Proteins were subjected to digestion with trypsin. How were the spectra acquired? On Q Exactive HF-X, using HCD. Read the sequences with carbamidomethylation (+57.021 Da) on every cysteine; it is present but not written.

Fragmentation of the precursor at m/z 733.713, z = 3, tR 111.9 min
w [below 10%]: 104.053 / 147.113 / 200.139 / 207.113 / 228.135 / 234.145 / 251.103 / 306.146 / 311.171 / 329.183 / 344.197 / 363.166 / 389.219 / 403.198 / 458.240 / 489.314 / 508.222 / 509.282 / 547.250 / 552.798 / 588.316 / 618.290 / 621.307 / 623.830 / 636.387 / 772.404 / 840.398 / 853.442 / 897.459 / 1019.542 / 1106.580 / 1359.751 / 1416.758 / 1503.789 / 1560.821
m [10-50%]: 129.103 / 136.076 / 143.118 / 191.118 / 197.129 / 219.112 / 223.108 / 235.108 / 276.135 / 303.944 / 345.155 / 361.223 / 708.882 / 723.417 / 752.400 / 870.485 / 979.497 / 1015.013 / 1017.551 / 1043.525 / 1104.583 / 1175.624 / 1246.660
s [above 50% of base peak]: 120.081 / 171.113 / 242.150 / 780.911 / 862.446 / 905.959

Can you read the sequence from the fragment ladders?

Taking the precursor at m/z 733.713 with its charge of 3+, we get a neutral mass of 2198.117 Da.

The y series is read from the C-terminus and starts from water plus a proton (19.018):
y1 147.113: +128.095 = K
y2 234.145: +87.032 = S
y4 489.314: +255.169 = maybe R + V; order not shown
y5 636.387: +147.073 = F
y6 723.417: +87.030 = S
y7 870.485: +147.068 = F
y8 1017.551: +147.066 = F
y9 1104.583: +87.032 = S
y10 1175.624: +71.041 = A
y11 1246.660: +71.036 = A
y12 1359.751: +113.091 = L/I
y13 1416.758: +57.007 = G
y14 1503.789: +87.031 = S
y15 1560.821: +57.032 = G
Difference between MH+ and the last y ion: 638.30 = a stretch that the mass alone does not identify

b ions, from the N-terminus, starting at a proton (1.007):
b2 171.113: +170.106 = maybe A + V, or G + L/I; order not shown
b3 242.150: +71.037 = A
b4 389.219: +147.069 = F
b 840.398: +451.179 = a stretch that the mass alone does not identify

From b 389.219, y 1560.821 and the neutral mass: 250.09 = maybe S + Y; order not shown

The steps fix <170.106>AF<250.09>GSGLAASFFSF<255.169>SK, where a mass stands for residues that they leave open. Mass does not tell L from I, so L stands for either.

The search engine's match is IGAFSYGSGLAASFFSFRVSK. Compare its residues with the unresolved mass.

Gap 170.106 -> IG (170.106)
Gap 250.09 -> SY (250.095)
Gap 255.169 -> RV (255.170)
Peptide mass: 2198.116 Da (calculated).

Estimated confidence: 99%
Fragment matches: 147.11 is y1, 234.15 is y2, 489.31 is y4, 636.39 is y5, 723.42 is y6, 870.49 is y7, 1017.55 is y8, 509.28 is y8++, 1104.58 is y9, 552.80 is y9++, 1175.62 is y10, 588.32 is y10++, 1246.66 is y11, 623.83 is y11++, 1359.75 is y12, 1416.76 is y13, 708.88 is y13++, 1503.79 is y14, 752.40 is y14++, 1560.82 is y15, 780.91 is y15++, 862.45 is y16++, 905.96 is y17++, 979.50 is y18++, 1015.01 is y19++, 1043.53 is y20++, 171.11 is b2, 242.15 is b3, 389.22 is b4, 840.40 is b9, 129.10 is y1-H2O, 772.40 is y15-NH3++, 458.24 is b5-H2O, 621.31 is b6-H2O, 143.12 is a2, 361.22 is a4, 191.12 is int. AF-CO, 207.11 is int. FS-CO, 219.11 is int. AF, 223.11 is int. SY-CO, 235.11 is int. FS, 251.10 is int. SY, 276.14 is int. GAF, 306.15 is int. AFS, 329.18 is int. SGLA, 363.17 is int. GAFS, 120.08 is imm F, 136.08 is imm Y